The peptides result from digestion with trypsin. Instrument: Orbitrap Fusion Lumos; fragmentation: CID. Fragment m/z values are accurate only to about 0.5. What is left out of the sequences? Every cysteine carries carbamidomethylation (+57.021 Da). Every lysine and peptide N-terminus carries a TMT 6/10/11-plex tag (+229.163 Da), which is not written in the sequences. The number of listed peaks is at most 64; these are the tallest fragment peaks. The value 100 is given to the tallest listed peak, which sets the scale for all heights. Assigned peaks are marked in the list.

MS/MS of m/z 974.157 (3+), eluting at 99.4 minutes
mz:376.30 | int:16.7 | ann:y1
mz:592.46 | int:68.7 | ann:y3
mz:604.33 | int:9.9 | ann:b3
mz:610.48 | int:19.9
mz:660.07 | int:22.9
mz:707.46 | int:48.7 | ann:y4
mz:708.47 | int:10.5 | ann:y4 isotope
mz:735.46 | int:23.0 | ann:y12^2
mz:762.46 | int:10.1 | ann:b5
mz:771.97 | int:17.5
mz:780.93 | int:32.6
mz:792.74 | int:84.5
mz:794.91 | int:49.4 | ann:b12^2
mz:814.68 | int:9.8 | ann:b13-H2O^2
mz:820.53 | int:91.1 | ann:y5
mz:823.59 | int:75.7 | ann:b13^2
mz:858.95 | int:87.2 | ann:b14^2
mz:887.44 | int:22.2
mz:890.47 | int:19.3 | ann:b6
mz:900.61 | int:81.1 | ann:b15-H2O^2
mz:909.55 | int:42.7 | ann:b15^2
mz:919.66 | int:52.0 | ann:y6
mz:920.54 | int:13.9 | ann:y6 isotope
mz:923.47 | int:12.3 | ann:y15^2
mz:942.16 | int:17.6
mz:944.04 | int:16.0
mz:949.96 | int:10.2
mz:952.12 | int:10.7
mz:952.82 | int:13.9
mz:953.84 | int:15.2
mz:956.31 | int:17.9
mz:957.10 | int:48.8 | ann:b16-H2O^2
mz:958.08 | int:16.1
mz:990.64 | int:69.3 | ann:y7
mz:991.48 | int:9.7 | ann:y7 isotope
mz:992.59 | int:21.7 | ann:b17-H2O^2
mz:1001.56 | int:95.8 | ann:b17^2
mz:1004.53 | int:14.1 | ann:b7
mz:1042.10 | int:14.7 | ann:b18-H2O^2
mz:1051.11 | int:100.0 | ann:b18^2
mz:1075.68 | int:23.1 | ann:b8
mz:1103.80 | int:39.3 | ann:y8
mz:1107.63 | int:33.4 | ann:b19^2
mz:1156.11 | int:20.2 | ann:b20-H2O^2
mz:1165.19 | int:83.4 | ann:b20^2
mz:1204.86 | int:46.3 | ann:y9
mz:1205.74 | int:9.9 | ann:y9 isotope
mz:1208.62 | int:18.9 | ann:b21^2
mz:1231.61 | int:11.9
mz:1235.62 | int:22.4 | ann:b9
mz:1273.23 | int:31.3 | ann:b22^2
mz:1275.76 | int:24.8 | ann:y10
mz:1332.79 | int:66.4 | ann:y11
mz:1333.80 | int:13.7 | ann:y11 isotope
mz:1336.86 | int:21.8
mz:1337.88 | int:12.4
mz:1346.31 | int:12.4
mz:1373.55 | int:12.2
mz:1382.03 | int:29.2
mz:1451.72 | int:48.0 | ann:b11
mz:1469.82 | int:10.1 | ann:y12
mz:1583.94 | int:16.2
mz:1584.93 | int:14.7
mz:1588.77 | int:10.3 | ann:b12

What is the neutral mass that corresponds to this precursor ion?
M = (m/z − 1.00728) × 3 = 2919.449 Da.

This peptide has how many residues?
Length: 23 residues.

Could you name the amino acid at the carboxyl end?
Residue: lysine (K).

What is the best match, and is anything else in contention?
1) SWTSAQNACSEHGATLAVIDSEK [0.99]

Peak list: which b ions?
b3, b5, b6, b7, b8, b9, b11, b12, b13, b14, b15, b17, b18, b19, b20, b21 and b22.

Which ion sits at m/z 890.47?
m/z 890.47 is labelled b6, which refers to the first 6 residues (SWTSAQ), charge 1+.